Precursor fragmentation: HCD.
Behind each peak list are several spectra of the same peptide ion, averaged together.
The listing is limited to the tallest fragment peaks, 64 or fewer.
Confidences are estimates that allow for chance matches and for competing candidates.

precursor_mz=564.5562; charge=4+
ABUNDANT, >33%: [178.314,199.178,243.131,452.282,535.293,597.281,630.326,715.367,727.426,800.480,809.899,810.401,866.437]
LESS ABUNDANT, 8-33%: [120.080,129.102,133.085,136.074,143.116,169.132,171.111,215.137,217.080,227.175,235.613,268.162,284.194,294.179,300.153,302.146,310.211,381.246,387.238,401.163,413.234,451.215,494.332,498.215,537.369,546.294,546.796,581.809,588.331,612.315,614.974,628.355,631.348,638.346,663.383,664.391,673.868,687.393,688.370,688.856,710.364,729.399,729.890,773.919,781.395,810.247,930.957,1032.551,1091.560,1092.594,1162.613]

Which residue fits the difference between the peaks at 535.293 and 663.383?
Difference 128.090, in line with lysine (K) (residue mass 128.095).

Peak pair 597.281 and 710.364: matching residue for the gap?
For a gap of 113.083, the match is leucine or isoleucine (L/I), with residue mass 113.084.

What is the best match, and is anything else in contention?
PTDSPVIAQALAGEEIKPGPHK
Confidence in the match: 99%

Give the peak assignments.
129.10 = y1-H2O, 171.11 = a2, 284.19 = internal-VIA, 310.21 = internal-PVI, 381.25 = internal-PVIA, 401.16 = b4, 498.22 = b5, 535.29 = y5, 546.29 = y10++, 546.80 = y10++ isotope, 581.81 = y11++, 597.28 = b6, 638.35 = y12++, 663.38 = y6, 673.87 = y13++, 710.36 = b7, 781.40 = b8, 1091.56 = y10, 1162.61 = y11

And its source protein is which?
Cysteine synthase A (cysK, P0ABK5), residues 205 to 226.

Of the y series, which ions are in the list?
y5, y6, y10, y11, y12 and y13.

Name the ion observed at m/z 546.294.
m/z 546.294 is labelled y10++, which refers to the last 10 residues (GEEIKPGPHK), charge 2+.

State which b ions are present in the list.
b4, b5, b6, b7 and b8.